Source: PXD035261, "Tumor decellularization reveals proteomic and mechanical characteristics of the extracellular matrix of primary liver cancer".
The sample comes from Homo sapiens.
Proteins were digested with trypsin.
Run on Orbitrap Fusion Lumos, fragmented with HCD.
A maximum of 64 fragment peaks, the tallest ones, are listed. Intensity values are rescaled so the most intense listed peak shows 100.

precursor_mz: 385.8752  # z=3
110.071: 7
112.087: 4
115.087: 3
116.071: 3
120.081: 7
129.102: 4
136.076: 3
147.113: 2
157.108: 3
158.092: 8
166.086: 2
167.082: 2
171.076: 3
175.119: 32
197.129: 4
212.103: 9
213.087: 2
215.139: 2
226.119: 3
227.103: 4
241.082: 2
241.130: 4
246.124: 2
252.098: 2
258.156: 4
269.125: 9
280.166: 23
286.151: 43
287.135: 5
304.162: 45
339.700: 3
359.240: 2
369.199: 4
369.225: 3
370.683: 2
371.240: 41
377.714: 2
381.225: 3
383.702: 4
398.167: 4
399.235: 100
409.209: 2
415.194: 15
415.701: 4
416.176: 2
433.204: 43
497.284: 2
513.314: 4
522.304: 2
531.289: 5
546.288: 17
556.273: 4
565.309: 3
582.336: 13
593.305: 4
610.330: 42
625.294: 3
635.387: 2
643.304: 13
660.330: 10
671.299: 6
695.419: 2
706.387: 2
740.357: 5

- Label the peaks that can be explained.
  399.235  b3
304.162  y2
433.204  y3
286.151  b2
610.330  b5
371.240  a3
175.119  y1
546.288  y4
415.194  y3-H2O
582.336  a5
643.304  y5-NH3
660.330  y5
212.103  int. PN
269.125  b2-NH3
158.092  y1-NH3
740.357  y6-NH3
287.135  y2-NH3
258.156  a2
593.305  b5-NH3
112.087  immonium R-NH3
157.108  y1-H2O
381.225  b3-H2O
706.387  b6-NH3
416.176  y3-NH3
370.683  y6-NH3^2+

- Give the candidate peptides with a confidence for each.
  RELPNIEER (confident)

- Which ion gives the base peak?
  The ion b3 gives the peak at m/z 399.235; it corresponds to the first 3 residues (REL), charge 1+.

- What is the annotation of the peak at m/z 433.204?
  The peak at m/z 433.204 is assigned to y3, which represents the last 3 residues (EER), charge 1+.

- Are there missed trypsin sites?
  1 left uncut: after R1.